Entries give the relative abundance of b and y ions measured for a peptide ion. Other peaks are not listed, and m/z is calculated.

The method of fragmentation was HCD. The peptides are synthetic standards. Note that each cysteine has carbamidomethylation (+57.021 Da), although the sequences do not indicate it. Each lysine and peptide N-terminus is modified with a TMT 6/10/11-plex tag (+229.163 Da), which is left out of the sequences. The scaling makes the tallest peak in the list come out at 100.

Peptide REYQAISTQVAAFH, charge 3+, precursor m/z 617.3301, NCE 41
156.077, 100 = y_1
193.639, 1 = b_1++
258.161, 1 = b_2++
303.145, 15 = y_2
339.692, 2 = b_3++
374.182, 4 = y_3
386.271, 2 = b_1
403.722, 10 = b_4++
439.240, 16 = b_5++
445.219, 3 = y_4
487.259, 1 = y_9++
495.782, 13 = b_6++
515.314, 2 = b_2
539.298, 14 = b_7++
544.288, 1 = y_5
589.822, 15 = b_8++
653.851, 49 = b_9++
678.377, 2 = b_3
703.385, 11 = b_10++
738.904, 5 = b_11++
806.436, 3 = b_4
877.473, 5 = b_5
990.557, 4 = b_6
1077.589, 2 = b_7
1178.637, 3 = b_8
1306.695, 3 = b_9

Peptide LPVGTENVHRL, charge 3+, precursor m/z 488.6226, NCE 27
213.135, 11 = y_3++
262.669, 11 = y_4++
288.203, 26 = y_2
319.690, 26 = y_5++
343.254, 72 = b_1
384.212, 20 = y_6++
425.262, 100 = y_3
434.735, 24 = y_7++
440.307, 4 = b_2
463.246, 22 = y_8++
524.330, 35 = y_4
539.375, 57 = b_3
561.307, 9 = y_10++
588.832, 9 = b_9++
596.397, 61 = b_4
638.373, 63 = y_5
697.445, 30 = b_5
767.416, 24 = y_6
826.487, 20 = b_6
868.464, 4 = y_7
925.485, 13 = y_8
940.530, 15 = b_7
1039.599, 4 = b_8

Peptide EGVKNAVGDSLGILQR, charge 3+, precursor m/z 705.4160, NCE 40
175.119, 63 = y_1
303.178, 9 = y_2
359.213, 28 = b_1
416.234, 21 = b_2
436.784, 13 = b_4++
493.805, 41 = b_5++
529.324, 46 = b_6++
578.858, 24 = b_7++
586.367, 17 = y_5
607.369, 9 = b_8++
664.882, 75 = b_9++
708.398, 44 = b_10++
764.940, 16 = b_11++
786.483, 100 = y_7
793.451, 67 = b_12++
800.473, 8 = y_13++
850.007, 8 = y_14++
878.518, 12 = y_15++
901.510, 15 = y_8
906.535, 1 = b_14++
958.532, 47 = y_9
970.565, 16 = b_15++
986.604, 4 = b_5
1057.600, 22 = y_10
1128.637, 16 = y_11
1242.680, 15 = y_12
1328.757, 3 = b_9
1599.938, 5 = y_13

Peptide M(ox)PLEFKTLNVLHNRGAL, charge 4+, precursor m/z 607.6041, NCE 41
132.102, 6 = y_1
334.185, 36 = y_6++
377.206, 65 = b_1
390.727, 7 = y_7++
416.262, 7 = y_4
440.262, 2 = y_8++
474.258, 1 = b_2
497.283, 2 = y_9++
530.305, 39 = y_5
587.342, 10 = b_3
610.859, 20 = b_6++
661.383, 19 = b_7++
667.363, 100 = y_6
716.385, 12 = b_4
717.925, 7 = b_8++
774.947, 21 = b_9++
780.448, 37 = y_7
782.978, 3 = y_12++
824.481, 4 = b_10++
856.512, 3 = y_13++
863.453, 2 = b_5
879.516, 8 = y_8
881.023, 1 = b_11++
921.033, 2 = y_14++
993.559, 15 = y_9
1106.643, 3 = y_10
1207.691, 2 = y_11

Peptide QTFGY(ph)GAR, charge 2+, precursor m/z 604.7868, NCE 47
175.119, 100 = y_1
246.156, 10 = y_2
303.178, 12 = y_3
358.229, 44 = b_1
459.276, 28 = b_2
546.207, 5 = y_4
603.229, 9 = y_5
606.345, 13 = b_3
663.366, 36 = b_4
750.297, 6 = y_6
851.345, 5 = y_7
906.396, 5 = b_5
963.417, 4 = b_6

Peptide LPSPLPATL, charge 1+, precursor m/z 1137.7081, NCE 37
233.150, 15 = y_2
304.187, 3 = y_3
343.254, 100 = b_1
401.239, 42 = y_4
440.307, 11 = b_2
514.324, 3 = y_5
527.339, 36 = b_3
611.376, 6 = y_6
624.392, 3 = b_4
698.408, 1 = y_7
737.476, 19 = b_5
795.461, 4 = y_8
905.566, 2 = b_7

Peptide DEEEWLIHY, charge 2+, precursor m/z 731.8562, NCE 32
319.140, 60 = y_2
345.197, 3 = b_1
432.224, 6 = y_3
474.240, 3 = b_2
545.308, 1 = y_4
603.282, 6 = b_3
641.319, 10 = b_8++
731.388, 7 = y_5
732.325, 56 = b_4
918.404, 68 = b_5
1031.488, 100 = b_6
1144.572, 62 = b_7

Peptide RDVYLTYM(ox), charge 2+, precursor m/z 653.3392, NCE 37
166.053, 100 = y_1
329.117, 49 = y_2
382.219, 34 = b_4++
386.271, 14 = b_1
438.761, 61 = b_5++
489.285, 91 = b_6++
501.298, 30 = b_2
570.816, 40 = b_7++
600.367, 10 = b_3
763.430, 33 = b_4
876.514, 39 = b_5
977.562, 36 = b_6
1140.625, 7 = b_7

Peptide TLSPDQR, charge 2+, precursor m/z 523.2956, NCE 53
175.119, 48 = y_1
303.178, 100 = y_2
331.218, 47 = b_1
444.302, 27 = b_2
515.257, 2 = y_4
531.334, 19 = b_3
602.289, 2 = y_5
743.414, 2 = b_5

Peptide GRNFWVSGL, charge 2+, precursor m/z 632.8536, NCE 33
132.102, 20 = y_1
189.123, 40 = y_2
276.155, 40 = y_3
445.745, 80 = b_5++
495.280, 100 = b_6++
538.796, 80 = b_7++
567.306, 60 = b_8++